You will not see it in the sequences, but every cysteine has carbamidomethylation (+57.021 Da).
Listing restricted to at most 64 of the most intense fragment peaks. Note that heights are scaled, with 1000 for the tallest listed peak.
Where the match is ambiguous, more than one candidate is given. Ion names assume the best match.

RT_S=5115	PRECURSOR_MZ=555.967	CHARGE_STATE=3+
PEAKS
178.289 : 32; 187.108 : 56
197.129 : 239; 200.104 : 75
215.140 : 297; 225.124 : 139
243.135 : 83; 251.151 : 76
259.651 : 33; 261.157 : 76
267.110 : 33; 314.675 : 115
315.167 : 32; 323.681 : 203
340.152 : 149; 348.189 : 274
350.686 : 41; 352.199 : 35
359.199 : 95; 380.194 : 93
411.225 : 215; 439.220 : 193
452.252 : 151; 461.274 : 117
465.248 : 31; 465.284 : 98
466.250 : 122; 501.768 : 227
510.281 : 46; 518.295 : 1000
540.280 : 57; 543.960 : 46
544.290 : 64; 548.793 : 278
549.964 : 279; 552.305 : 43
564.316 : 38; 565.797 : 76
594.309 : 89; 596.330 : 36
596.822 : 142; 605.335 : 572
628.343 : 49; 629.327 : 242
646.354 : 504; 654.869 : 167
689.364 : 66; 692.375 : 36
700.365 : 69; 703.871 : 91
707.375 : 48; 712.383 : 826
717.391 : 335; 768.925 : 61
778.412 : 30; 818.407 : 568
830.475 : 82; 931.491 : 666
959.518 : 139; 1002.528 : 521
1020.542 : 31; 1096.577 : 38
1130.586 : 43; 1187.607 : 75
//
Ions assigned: 261.16 [y2 +NK]; 348.19 [y3 +S]; 461.27 [y4 +L]; 518.30 [y5 +G]; 259.65 [y5²⁺]; 646.35 [y6 +Q]; 323.68 [y6²⁺]; 717.39 [y7 +A]; 359.20 [y7²⁺]; 830.48 [y8 +L]; 959.52 [y9 +E]; 1096.58 [y10 +H]; 548.79 [y10²⁺]; 605.34 [y11²⁺ +L]; 654.87 [y12²⁺ +V]; 712.38 [y13²⁺ +D]; 768.93 [y14²⁺ +L]; 243.14 [b2 +EL]; 707.38 [b6]; 1020.54 [b9 +ELA]; 628.34 [y6-H2O]; 629.33 [y6-NH3]; 314.68 [y6-H2O²⁺]; 315.17 [y6-NH3²⁺]; 700.37 [y7-NH3]; 350.69 [y7-NH3²⁺]; 540.28 [y10-NH3²⁺]; 596.33 [y11-H2O²⁺]; 596.82 [y11-NH3²⁺]; 703.87 [y13-NH3²⁺]; 225.12 [b2-H2O]; 340.15 [b3-H2O]; 439.22 [b4-H2O]; 552.31 [b5-H2O]; 689.36 [b6-H2O]; 818.41 [b7-H2O]; 931.49 [b8-H2O]; 466.25 [b8-H2O²⁺]; 1002.53 [b9-H2O]; 501.77 [b9-H2O²⁺]; 1130.59 [b10-H2O]; 565.80 [b10-H2O²⁺]; 1187.61 [b11-H2O]; 594.31 [b11-H2O²⁺]; 215.14 [a2]; 549.96 [parent-H2O³⁺]; 200.10 [int AQ]; 251.15 [int LH]; 267.11 [int HE]; 380.19 [int LHE]; 465.25 [int DVLH]
Suggested sequence: ELDVLHELAQGLSNK
How sure: 99%
Could also be: nothing close
Formula: C72H120N20O25; Bonds covered: 13 of 14; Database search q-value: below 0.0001; Residues the ladder does not order: N14-K15

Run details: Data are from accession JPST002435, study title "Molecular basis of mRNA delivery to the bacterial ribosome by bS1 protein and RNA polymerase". Sample origin: Escherichia coli. The sample: fraction: peptide SEC fraction 10. enzyme=trypsin. For these measurements the instrument was Orbitrap Fusion Lumos and fragmentation was done by HCD.